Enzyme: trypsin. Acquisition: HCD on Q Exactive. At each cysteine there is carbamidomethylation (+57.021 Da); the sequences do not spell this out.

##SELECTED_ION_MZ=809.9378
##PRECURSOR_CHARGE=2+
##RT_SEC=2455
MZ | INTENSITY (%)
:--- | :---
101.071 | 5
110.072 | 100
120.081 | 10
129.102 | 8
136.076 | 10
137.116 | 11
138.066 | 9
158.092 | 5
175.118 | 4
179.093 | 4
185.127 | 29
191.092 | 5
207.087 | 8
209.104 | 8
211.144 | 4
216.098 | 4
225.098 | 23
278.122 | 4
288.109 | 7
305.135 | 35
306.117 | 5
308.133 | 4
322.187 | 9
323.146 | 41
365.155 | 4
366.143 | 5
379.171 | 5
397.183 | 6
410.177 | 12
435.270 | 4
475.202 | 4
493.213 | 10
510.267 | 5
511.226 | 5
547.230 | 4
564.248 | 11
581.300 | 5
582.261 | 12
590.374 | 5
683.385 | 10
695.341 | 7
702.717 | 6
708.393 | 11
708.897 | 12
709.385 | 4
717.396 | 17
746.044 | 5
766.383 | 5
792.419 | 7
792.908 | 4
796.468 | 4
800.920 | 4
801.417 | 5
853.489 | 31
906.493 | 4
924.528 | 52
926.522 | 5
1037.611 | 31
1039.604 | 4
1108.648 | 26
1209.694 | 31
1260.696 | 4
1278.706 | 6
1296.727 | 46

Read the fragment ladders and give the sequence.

For precursor m/z 809.9378 and charge 2+: neutral mass 1617.861 Da.

Take water plus a proton (19.018) as the start and read the y series from the C-terminus:
y1 185.127: +166.109 = R(+10.01)
y2 322.187: +137.060 = H
y3 435.270: +113.083 = L/I
y5 683.385: +248.115 = a mass that would fit F + T
y6 796.468: +113.083 = L/I
y7 853.489: +57.021 = G
y8 924.528: +71.039 = A
y9 1037.611: +113.083 = L/I
y10 1108.648: +71.037 = A
y11 1209.694: +101.046 = T
y12 1296.727: +87.033 = S
Taking the last y ion from MH+ leaves 322.14 = a gap, not read here

In the b series, reading runs from the N-terminus and begins at a proton (1.007):
b? 323.146: +322.139 = a gap, not read here
b? 410.177: +87.031 = S
b? 511.226: +101.049 = T
b? 582.261: +71.035 = A
b? 695.341: +113.080 = L/I
b? 766.383: +71.042 = A

That gives <322.139>STALAGL<248.115>LHR(+10); these steps do not settle the rest. Mass does not tell L from I, so L stands for either.

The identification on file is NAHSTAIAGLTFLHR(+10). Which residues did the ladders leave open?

322.139: NAH, 322.139 by calculation
248.115: TF, 248.116 by calculation
Whole peptide: calculated 1617.861 Da, measured 1617.861.

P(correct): 99%
Marked peaks: imm H at 110.07, imm F at 120.08, a_2 at 158.09, y_1 at 185.13, HS-H2O internal at 207.09, AH internal at 209.10, HS internal at 225.10, b_3-H2O at 305.14, b_3-NH3 at 306.12, y_2 at 322.19, b_3 at 323.15, AHST internal at 397.18, b_4 at 410.18, y_3 at 435.27, b_5-H2O at 493.21, b_11-H2O 2+ at 510.27, b_5 at 511.23, b_6-H2O at 564.25, b_6 at 582.26, y_5 at 683.39, b_7 at 695.34, y_13-H2O 2+ at 708.39, y_13-H2O 2+ iso1 at 708.90, y_13 2+ at 717.40, b_8 at 766.38, y_6 at 796.47, parent-NH3 2+ at 801.42, y_7 at 853.49, y_8 at 924.53, y_9 at 1037.61, y_10 at 1108.65, y_11 at 1209.69, y_12-H2O at 1278.71, y_12 at 1296.73